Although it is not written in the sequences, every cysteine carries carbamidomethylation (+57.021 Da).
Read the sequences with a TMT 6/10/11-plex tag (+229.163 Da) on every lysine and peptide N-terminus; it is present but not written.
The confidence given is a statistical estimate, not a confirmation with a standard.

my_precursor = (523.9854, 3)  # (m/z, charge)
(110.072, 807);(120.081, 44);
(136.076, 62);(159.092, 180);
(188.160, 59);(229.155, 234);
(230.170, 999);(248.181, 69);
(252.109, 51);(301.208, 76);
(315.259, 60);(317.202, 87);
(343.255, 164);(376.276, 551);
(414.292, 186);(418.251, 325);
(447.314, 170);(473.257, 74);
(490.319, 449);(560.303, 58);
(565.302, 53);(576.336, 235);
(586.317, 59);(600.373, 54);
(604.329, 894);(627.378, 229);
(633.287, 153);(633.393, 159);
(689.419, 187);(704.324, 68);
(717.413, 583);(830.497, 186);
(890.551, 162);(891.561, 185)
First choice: STWIIIHNK, confident
Molecular formula: C68[13C]8H122N16[15N]2O17
Calculated monoisotopic mass: 1568.9444 Da
Error: -6.4 ppm
Intensity explained: 74%
Bond coverage: 8 of 8
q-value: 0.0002
Source protein: Cytochrome b5 (cyb5a, Q7T341)
Protein positions: 27-35
Residues the ladder does not order: none
Assigned peaks: 376.276 y1; 490.319 y2; 627.378 y3; 317.202 b1; 418.251 b2; 604.329 b3; 717.413 b4; 830.497 b5; 586.317 b3-H2O; 576.336 a3; 689.419 a4; 252.109 internal-HN; 110.072 immonium H; 159.092 immonium W; 230.170 tag ion

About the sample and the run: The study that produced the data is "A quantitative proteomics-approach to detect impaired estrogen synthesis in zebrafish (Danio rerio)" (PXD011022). The sample was obtained from Danio rerio. Sample details: material: liver; time: 21 days exposure. Digestion enzyme: trypsin. Which instrument? Q Exactive.